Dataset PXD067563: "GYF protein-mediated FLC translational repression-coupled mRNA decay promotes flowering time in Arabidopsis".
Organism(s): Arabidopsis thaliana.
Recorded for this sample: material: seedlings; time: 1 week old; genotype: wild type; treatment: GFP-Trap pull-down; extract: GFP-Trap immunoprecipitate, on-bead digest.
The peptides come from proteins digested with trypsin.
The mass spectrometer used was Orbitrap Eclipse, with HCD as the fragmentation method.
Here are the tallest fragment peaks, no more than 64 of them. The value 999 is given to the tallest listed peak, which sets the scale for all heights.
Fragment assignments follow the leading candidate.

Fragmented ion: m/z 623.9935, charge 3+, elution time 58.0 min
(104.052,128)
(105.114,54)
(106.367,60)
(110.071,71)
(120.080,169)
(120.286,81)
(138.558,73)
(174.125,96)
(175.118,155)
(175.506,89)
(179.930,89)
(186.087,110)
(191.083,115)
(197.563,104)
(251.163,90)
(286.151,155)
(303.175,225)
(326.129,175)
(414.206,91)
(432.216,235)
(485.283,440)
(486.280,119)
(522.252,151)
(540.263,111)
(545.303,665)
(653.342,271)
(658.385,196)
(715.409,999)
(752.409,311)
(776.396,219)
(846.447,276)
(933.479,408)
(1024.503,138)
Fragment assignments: y1 +R = 175.118; y2 +Q = 303.175; y3 +E = 432.216; y4 +L = 545.303; y5 +I = 658.385; y6 +G = 715.409; y7 +M = 846.447; y8 +S = 933.479; b3 +MGH = 326.129; b5 +IT = 540.263; b6 +L = 653.342; b7 +V = 752.409; y2-NH3 = 286.151; y3-H2O = 414.206; b5-H2O = 522.252; int. GQ = 186.087; imm. M = 104.052; imm. H = 110.071
Top candidate: MGHITLVGQSMGILEQR
Reliability: high, 99%
Competing matches: none
Error: -0.7 ppm | Bond coverage: 12 of 16 | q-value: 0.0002 | Observed mass: 1868.959 Da